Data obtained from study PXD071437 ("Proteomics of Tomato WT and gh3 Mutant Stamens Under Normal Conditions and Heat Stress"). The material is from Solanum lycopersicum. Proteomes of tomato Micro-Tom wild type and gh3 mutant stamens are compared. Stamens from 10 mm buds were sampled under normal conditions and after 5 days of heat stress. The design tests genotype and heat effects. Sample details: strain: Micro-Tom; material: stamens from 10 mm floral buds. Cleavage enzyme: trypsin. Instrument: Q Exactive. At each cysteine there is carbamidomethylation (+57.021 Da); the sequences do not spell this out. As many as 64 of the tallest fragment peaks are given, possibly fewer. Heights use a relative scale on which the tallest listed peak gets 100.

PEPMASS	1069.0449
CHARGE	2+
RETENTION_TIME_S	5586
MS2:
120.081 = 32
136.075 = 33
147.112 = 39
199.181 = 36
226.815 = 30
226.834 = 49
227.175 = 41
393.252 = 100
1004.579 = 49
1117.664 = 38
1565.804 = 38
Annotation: 147.112 = y(1) +K, 393.252 = y(3) +FV, 1004.579 = y(9), 1117.664 = y(10) +L, 1565.804 = y(14), 227.175 = b(2) +IL, 199.181 = a(2), 120.081 = Imm-F
Proposed sequence: ILESENSSCLAELNAIFVK
Confidence in the match: 0.90
Mods: only the fixed ones
Precursor error: -0.9 ppm
Intensity explained: 77%
Backbone bonds with an ion: 6 of 18
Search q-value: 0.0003
Taxon: Solanum lycopersicum